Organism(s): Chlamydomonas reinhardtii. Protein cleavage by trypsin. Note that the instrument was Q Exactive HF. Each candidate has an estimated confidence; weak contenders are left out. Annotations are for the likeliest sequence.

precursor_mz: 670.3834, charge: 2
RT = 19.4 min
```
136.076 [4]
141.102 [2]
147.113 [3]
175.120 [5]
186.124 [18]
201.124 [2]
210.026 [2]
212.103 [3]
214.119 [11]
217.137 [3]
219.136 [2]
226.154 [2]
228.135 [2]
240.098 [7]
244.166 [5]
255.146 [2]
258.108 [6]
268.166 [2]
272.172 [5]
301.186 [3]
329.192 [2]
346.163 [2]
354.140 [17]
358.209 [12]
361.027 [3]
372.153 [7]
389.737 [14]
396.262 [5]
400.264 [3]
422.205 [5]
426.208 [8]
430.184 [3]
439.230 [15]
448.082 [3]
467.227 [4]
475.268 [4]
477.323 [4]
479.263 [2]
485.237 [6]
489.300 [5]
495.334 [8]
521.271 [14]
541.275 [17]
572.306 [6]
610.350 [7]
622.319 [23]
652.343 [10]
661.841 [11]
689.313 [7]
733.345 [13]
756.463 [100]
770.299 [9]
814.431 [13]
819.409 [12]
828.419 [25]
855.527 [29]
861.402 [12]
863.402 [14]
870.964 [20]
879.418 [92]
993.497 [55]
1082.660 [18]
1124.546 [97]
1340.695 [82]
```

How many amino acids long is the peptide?
A total of 12 residues.

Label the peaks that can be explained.
147.113: y(1)
489.300: y(4)
756.463: y(7)
855.527: y(8)
1082.660: y(10)
258.108: b(2)
372.153: b(3)
485.237: b(4)
240.098: b(2)-H2O
354.140: b(3)-H2O
467.227: b(4)-H2O
268.166: int PGI
396.262: int PGIK

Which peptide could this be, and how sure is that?
EQNIVPGIKVDK
Confidence in the match: 0.99
Probable co-eluting peptide: NVMIEQTYGGPK, charge 2, m/z 668.83; its peaks: b(2) 214.119, y(2) 244.166, y(3) 301.186, y(4) 358.209, y(5) 521.271, y(6) 622.319, y(8) 879.418